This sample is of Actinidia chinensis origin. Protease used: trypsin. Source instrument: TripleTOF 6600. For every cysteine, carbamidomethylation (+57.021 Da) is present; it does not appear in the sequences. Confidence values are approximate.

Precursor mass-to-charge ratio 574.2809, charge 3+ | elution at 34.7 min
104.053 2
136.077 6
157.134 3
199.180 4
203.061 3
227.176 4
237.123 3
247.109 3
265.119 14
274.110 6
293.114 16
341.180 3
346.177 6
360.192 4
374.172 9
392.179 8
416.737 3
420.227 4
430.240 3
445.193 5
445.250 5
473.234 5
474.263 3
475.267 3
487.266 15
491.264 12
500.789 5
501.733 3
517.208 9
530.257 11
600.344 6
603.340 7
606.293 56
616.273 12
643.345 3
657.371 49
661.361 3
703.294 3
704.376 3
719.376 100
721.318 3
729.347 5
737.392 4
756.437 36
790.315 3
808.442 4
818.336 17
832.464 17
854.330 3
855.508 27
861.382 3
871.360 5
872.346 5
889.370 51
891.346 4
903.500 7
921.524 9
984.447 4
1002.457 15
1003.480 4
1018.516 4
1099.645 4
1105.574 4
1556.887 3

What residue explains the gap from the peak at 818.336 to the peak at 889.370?
The step is 71.034; alanine (A) has residue mass 71.037 and matches it.

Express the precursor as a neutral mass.
Neutral mass = 3 × (m/z − 1.00728) = 1719.821 Da.

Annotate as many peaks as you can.
- 199.180: int(IL-CO)
- 227.176: int(IL)
- 360.192: y6++
- 416.737: y7++
- 420.227: y3
- 491.264: y4
- 517.208: b4
- 606.293: y5
- 616.273: b5
- 719.376: y6
- 818.336: b7
- 832.464: y7
- 861.382: a8
- 871.360: b8-H2O
- 872.346: b8-NH3
- 889.370: b8
- 903.500: y8
- 984.447: b9-H2O
- 1002.457: b9
- 1018.516: y9
- 1105.574: y10

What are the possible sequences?
LCDQVSDAILDACLK (prob. 99%)

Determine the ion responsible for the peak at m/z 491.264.
Peak m/z 491.264 -> y4: the last 4 residues (ACLK), charge 1+.

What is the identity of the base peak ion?
m/z 719.376 corresponds to y6, i.e. the last 6 residues (LDACLK), charge 1+.

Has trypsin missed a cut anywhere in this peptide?
No, none.

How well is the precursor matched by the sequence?
Compared with the calculated m/z (574.2797), the error amounts to +2.2 ppm.